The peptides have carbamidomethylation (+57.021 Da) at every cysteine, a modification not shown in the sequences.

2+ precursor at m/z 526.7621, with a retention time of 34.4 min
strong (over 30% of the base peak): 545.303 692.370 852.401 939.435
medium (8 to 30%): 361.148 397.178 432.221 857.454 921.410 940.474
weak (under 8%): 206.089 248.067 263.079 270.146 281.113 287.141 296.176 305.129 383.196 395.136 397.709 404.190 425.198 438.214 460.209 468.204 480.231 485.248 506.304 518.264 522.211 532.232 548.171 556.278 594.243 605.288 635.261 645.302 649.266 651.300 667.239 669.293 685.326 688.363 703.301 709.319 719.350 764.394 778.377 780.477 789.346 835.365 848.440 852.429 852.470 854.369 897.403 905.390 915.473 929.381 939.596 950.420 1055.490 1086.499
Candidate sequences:
- ISCFLQER - 0.99
PTMs: only the fixed ones | Molecular formula: C45H73N13O14S | Precursor error: -2.3 ppm | Stretches of unproven order: Q6-R8
Peak identities: 248.067 [internal SC]; 395.136 [internal SCF]; 432.221 [y3]; 545.303 [y4]; 692.370 [y5]; 852.401 [y6]; 939.435 [y7]

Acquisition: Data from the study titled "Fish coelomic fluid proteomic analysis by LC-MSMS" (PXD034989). The sample was digested using trypsin. Instrument of acquisition: timsTOF Pro.